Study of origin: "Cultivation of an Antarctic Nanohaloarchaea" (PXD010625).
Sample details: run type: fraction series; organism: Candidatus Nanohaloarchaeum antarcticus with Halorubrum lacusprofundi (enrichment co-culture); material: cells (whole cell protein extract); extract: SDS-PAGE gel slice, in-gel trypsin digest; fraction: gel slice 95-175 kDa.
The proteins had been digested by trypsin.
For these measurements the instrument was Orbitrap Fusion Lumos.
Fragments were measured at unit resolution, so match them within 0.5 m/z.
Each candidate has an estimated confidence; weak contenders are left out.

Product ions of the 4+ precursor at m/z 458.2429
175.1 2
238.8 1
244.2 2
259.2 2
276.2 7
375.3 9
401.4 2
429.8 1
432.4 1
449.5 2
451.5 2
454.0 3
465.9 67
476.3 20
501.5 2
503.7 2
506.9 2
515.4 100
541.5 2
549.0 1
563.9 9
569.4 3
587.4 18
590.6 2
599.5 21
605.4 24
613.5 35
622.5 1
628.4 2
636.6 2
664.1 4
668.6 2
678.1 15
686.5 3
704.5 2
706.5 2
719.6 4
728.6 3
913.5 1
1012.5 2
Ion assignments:
| m/z | ion |
|---|---|
| 175.1 | y1+ +R |
| 276.2 | y2+ +T |
| 375.3 | y3+ +V |
| 476.3 | y4+ +T |
| 605.4 | y5+ +E |
| 704.5 | y6+ +V |
| 465.9 | b7++ |
| 515.4 | b8++ +V |
| 613.5 | b10++ +PV |
| 678.1 | b11++ +E |
| 728.6 | b12++ +T |
| 587.4 | y5-H2O+ |
| 1012.5 | b8-NH3+ |
| 719.6 | b12-H2O++ |
| 563.9 | b9++ or y10-H2O++ |
| 454.0 | precursor-H2O++++ |
Sequence: ERPFREDVPVETVTR
Conf.: 99%
Molecular formula: C79H128N24O26; Precursor error: -0.4 ppm; Share of listed intensity explained: 83%; Backbone bonds with an ion: 8 of 14; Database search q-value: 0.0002